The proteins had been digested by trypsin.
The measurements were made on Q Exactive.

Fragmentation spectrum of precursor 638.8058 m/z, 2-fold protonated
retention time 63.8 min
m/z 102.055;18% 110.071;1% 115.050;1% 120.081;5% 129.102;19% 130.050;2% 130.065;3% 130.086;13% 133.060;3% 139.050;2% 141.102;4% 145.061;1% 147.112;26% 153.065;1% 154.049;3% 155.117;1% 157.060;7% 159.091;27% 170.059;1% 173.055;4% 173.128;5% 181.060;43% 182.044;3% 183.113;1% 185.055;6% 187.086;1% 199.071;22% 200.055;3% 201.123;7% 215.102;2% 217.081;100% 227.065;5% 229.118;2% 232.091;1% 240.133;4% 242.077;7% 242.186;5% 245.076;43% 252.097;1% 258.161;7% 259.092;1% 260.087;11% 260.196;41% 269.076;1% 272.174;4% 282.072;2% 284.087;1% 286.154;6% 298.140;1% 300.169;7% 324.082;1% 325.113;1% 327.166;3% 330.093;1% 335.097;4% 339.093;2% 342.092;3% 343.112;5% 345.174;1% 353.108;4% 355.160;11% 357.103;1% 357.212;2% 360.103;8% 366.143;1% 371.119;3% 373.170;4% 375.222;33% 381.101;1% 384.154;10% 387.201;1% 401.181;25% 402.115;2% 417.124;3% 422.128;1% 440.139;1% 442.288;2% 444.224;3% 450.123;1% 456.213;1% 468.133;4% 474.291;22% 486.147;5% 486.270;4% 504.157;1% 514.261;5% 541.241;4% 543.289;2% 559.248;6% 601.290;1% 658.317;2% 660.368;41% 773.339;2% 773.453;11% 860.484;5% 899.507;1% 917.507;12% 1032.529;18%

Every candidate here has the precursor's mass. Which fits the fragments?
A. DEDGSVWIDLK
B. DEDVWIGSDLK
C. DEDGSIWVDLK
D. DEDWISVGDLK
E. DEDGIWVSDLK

Selected: C, DEDGSIWVDLK.

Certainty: high
Marked peaks: [(102.06, "immonium E"), (129.10, "y1-H2O+"), (130.09, "y1-NH3+"), (145.06, "internal GS"), (147.11, "y1+"), (159.09, "immonium W"), (173.06, "internal DG"), (173.13, "internal SI-CO"), (183.11, "internal SI-H2O"), (201.12, "internal SI"), (215.10, "internal VD"), (217.08, "a2+"), (227.07, "b2-H2O+"), (229.12, "internal DL"), (242.08, "internal DGS-H2O"), (242.19, "y2-H2O+"), (245.08, "b2+"), (258.16, "internal WV-CO"), (260.09, "internal DGS"), (260.20, "y2+"), (272.17, "internal IW-CO"), (286.15, "internal WV"), (300.17, "internal IW"), (342.09, "b3-H2O+"), (357.21, "y3-H2O+"), (360.10, "b3+"), (373.17, "internal DGSI"), (375.22, "y3+"), (387.20, "internal SIW"), (401.18, "internal WVD"), (417.12, "b4+"), (444.22, "internal GSIW"), (474.29, "y4+"), (486.15, "b5-H2O+"), (486.27, "internal SIWV"), (504.16, "b5+"), (514.26, "internal IWVD"), (660.37, "y5+"), (773.45, "y6+"), (860.48, "y7+"), (917.51, "y8+"), (1032.53, "y9+")]